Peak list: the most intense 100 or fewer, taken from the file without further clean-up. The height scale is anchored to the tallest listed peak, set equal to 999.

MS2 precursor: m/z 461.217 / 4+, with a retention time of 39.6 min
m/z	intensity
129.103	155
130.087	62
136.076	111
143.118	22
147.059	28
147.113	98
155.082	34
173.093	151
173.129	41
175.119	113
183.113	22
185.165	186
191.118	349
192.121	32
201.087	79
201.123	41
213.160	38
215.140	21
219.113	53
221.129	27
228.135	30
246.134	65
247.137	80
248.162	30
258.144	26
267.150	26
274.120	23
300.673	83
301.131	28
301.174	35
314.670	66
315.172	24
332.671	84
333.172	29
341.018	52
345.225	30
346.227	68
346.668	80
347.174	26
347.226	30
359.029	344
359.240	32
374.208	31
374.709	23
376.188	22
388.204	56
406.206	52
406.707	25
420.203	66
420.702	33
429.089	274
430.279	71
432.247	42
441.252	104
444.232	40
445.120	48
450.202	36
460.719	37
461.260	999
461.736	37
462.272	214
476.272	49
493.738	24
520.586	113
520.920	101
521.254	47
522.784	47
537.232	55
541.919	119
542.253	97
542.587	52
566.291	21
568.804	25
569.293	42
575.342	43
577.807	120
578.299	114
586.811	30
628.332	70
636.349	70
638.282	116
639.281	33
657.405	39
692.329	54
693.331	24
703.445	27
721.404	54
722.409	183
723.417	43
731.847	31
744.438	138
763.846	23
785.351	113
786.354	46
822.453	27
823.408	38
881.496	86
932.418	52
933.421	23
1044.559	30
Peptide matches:
* AFPM(ox)RPGHFFTSC(pam)EK: weak
* AFPMRP(ox)GHFFTSC(pam)EK: very weak
These differ only in where the modification sits.
From protein: 38 kDa ribosome-associated protein (38, D8LDG3)
Protein positions: 313-327
Neutral mass: 1840.839 Da
Peak assignments (first sequence):
  147.113 y1
  450.202 y3
  537.232 y4
  638.282 y5
  785.351 y6
  932.418 y7
  763.846 y12 2+
  541.919 y13 3+
  219.113 b2
  129.103 y1-H2O
  130.087 y1-NH3
  258.144 y2-H2O
  731.847 y12-CH4SO 2+
  191.118 a2
  192.121 a2 iso1
  542.253 y13 3+ iso1
  542.587 y13 3+ iso2
  639.281 y5 iso1
  786.354 y6 iso1
  933.421 y7 iso1

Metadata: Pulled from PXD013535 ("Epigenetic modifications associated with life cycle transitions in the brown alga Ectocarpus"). The sample was taken from Ectocarpus siliculosus. Conditions of this sample: strain: Ec32; material: histones from isolated nuclei; extract: acid-extracted histones, SDS-PAGE gel band, protease digest. Protein cleavage by trypsin. Tandem mass spectra were obtained on Q Exactive HF-X by means of HCD fragmentation.